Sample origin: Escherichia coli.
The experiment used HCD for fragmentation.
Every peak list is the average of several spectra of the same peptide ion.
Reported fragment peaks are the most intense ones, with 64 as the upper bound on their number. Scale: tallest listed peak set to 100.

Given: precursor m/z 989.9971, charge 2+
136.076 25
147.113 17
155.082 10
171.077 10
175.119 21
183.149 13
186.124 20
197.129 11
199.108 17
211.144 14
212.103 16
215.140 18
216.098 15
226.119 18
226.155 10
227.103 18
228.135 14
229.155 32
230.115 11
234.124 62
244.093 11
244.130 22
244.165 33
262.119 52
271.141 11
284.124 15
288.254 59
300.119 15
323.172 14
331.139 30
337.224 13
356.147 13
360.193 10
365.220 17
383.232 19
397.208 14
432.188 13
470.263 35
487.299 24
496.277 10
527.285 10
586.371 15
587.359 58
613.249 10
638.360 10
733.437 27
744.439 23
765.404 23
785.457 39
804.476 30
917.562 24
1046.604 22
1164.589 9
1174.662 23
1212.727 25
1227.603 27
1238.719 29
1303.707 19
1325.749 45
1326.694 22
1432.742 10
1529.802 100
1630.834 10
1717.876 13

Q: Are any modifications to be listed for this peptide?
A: Negative.

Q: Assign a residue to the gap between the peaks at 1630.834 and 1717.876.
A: A gap of 87.042 fits serine (S), residue mass 87.032.

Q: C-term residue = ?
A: Arginine (R).

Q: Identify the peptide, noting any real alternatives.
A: NFSTPEEQELAFVAQLR
Match confidence: very strong, 99%

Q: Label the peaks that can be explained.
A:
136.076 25 ?
147.113 17 ?
155.082 10 ?
171.077 10 ?
175.119 21 y(1)
183.149 13 ?
186.124 20 ?
197.129 11 ?
199.108 17 ?
211.144 14 ?
212.103 16 ?
215.140 18 ?
216.098 15 ?
226.119 18 ?
226.155 10 ?
227.103 18 ?
228.135 14 ?
229.155 32 ?
230.115 11 ?
234.124 62 a(2)
244.093 11 ?
244.130 22 ?
244.165 33 ?
262.119 52 b(2)
271.141 11 ?
284.124 15 ?
288.254 59 ?
300.119 15 ?
323.172 14 ?
331.139 30 b(3)-H2O
337.224 13 ?
356.147 13 PEE internal
360.193 10 ?
365.220 17 ?
383.232 19 ?
397.208 14 ?
432.188 13 b(4)-H2O
470.263 35 ?
487.299 24 y(4)
496.277 10 ?
527.285 10 ?
586.371 15 y(5)
587.359 58 ?
613.249 10 PEEQE internal
638.360 10 ?
733.437 27 y(6)
744.439 23 ?
765.404 23 y(13)^2
785.457 39 ?
804.476 30 y(7)
917.562 24 y(8)
1046.604 22 y(9)
1164.589 9 ?
1174.662 23 y(10)
1212.727 25 ?
1227.603 27 ?
1238.719 29 ?
1303.707 19 y(11)
1325.749 45 ?
1326.694 22 ?
1432.742 10 y(12)
1529.802 100 y(13)
1630.834 10 y(14)
1717.876 13 y(15)

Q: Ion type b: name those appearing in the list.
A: b2.